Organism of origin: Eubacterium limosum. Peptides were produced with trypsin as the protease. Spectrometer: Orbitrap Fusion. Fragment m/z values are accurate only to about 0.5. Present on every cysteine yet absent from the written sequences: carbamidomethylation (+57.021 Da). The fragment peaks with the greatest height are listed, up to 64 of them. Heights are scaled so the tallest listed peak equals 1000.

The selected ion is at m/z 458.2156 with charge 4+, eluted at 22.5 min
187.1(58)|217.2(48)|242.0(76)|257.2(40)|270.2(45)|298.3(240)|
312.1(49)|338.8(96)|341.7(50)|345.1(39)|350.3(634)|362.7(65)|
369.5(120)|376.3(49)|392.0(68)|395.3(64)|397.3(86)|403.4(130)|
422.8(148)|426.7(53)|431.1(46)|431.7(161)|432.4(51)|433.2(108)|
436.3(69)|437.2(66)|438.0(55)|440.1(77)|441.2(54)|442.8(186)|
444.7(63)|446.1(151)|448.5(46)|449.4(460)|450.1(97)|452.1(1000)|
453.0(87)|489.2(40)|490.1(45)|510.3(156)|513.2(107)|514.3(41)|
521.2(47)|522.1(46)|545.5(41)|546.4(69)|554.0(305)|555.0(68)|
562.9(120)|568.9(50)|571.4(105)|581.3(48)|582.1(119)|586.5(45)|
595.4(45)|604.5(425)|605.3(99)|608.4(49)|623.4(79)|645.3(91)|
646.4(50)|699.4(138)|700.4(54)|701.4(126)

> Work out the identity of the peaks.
[(513.2, "y5"), (338.8, "y6^2"), (554.0, "y10^2"), (604.5, "y11^2"), (403.4, "y11^3"), (562.9, "y15^3"), (623.4, "b6"), (510.3, "y9^2 or b5"), (514.3, "y5+i")]

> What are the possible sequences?
SGDHIITSDDLYGGSHR, near certain

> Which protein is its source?
Cystathionine gamma-synthase (B2M23_08265, A0AAC9QTQ4), residues 87 to 103; it is shared, with other genes numbering 1.

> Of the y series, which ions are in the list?
y5, y6, y10, y11 and y15.

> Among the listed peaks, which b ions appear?
b6.

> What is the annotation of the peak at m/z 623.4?
The peak at m/z 623.4 belongs to b6, i.e. the first 6 residues (SGDHII), charge 1+.